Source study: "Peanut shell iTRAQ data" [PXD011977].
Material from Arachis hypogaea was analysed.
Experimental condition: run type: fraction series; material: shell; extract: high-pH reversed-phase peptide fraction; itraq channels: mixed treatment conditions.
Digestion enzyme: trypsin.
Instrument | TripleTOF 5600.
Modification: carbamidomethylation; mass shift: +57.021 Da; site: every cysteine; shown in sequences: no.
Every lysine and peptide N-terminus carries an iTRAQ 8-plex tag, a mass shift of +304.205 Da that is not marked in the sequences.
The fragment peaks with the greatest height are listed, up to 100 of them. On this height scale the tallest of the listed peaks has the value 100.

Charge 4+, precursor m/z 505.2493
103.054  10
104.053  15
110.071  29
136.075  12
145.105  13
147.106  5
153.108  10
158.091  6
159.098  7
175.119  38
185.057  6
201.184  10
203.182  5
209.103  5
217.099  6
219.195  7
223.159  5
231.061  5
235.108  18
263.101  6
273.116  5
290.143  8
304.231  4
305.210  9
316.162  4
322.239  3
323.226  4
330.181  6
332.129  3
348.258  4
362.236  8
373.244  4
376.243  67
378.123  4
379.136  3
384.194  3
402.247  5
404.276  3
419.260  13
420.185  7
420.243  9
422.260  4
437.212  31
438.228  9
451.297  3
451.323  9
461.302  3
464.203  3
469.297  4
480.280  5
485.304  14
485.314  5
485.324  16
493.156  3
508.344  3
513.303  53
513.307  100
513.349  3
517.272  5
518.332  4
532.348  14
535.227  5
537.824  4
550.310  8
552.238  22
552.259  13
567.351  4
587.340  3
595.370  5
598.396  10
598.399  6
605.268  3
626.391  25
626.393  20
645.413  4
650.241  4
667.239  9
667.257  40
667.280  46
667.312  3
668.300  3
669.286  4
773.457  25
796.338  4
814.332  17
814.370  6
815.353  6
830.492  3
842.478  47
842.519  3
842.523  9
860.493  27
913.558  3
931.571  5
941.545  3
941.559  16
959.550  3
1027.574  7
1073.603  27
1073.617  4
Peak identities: 175.119 (y1 +R) | 290.143 (y2 +D) | 437.212 (y3 +F) | 552.238 (y4 +D) | 667.257 (y5 +D) | 814.332 (y6 +F) | 376.243 (b1 +A) | 513.307 (b2 +H) | 626.393 (b3 +I) | 773.457 (b4 +F) | 860.493 (b5 +S) | 959.550 (b6 +V) | 480.280 (b6^2+) | 1073.603 (b7 +N) | 158.091 (y1-17) | 273.116 (y2-17) | 420.185 (y3-17) | 650.241 (y5-17) | 796.338 (y6-18) | 842.478 (b5-18) | 941.545 (b6-18) | 348.258 (a1) | 485.314 (a2) | 598.399 (a3) | 231.061 (internal DD) | 235.108 (internal FS) | 263.101 (internal FD) | 493.156 (internal DDFD) | 104.053 (imm(M)) | 110.071 (imm(H)) | 305.210 (tag ion)
Likeliest peptide: AHIFSVNMFDDFDR (confidence 99%)
PTMs: only the fixed ones
Monoisotopic mass: 2016.9671 Da
Precursor mass error: +0.5 ppm
Measured neutral mass: 2016.968 Da
Residues the ladder does not order: none